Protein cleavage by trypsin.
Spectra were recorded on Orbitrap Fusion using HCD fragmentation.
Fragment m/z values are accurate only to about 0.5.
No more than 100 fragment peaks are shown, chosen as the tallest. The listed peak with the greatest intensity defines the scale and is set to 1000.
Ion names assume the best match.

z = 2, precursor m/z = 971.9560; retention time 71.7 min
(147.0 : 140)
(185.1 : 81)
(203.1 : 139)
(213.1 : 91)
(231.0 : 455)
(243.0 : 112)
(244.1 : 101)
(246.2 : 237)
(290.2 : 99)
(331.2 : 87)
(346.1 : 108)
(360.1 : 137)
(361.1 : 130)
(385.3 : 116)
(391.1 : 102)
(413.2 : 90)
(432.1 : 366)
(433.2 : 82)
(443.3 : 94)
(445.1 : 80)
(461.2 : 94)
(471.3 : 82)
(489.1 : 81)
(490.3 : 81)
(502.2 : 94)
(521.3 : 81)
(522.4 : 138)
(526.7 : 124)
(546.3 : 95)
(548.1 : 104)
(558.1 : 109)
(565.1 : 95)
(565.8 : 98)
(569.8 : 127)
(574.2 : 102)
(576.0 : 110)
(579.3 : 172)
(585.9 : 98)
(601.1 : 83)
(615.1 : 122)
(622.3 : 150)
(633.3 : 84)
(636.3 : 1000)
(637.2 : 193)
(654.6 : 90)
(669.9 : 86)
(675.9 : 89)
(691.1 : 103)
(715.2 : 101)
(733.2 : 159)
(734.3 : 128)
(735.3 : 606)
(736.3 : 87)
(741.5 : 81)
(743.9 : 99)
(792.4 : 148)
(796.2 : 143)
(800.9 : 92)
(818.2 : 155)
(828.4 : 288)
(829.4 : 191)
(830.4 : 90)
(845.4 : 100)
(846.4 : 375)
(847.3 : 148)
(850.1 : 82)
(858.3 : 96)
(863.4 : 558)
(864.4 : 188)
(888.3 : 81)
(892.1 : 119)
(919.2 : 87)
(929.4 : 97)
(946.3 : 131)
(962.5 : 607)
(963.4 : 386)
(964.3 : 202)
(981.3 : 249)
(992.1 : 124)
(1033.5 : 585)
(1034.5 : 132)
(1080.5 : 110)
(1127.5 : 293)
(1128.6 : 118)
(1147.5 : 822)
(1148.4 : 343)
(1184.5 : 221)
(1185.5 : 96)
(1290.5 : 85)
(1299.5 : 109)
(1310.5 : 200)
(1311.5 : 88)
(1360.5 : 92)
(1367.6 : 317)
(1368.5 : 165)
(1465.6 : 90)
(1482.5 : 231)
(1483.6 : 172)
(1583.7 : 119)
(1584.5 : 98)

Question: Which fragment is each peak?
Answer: y(1) (147.0), b(2) (231.0), y(2) (246.2), b(3) (360.1), y(4) (432.1), y(4) 13C (433.2), b(4) (461.2), a(5) (548.1), b(5)-18 (558.1), y(5) (579.3), b(6)-18 (615.1), y(6) (636.3), y(6) 13C (637.2), y(7) (735.3), y(7) 13C (736.3), y(15)(2+) (792.4), b(7) (796.2), y(8)-18 (845.4), y(8)-17 (846.4), y(8)-17 13C (847.3), y(8) (863.4), y(8) 13C (864.4), y(9) (962.5), b(9) (981.3), y(10) (1033.5), y(10) 13C (1034.5), y(11) (1147.5), y(11) 13C (1148.4), b(12)-17 (1290.5), y(12) (1310.5), y(12) 13C (1311.5), y(13) (1367.6), y(13) 13C (1368.5), y(14)-17 (1465.6), y(14) (1482.5), y(14) 13C (1483.6), y(15) (1583.7), y(15) 13C (1584.5)

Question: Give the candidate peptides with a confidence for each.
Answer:
#1 TEETDGYNAVQVGFGEVK 0.99

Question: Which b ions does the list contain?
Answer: b2, b3, b4, b7 and b9.

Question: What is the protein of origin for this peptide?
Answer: Large ribosomal subunit protein uL3 (rplC, D6GQ72), residues 39 to 56.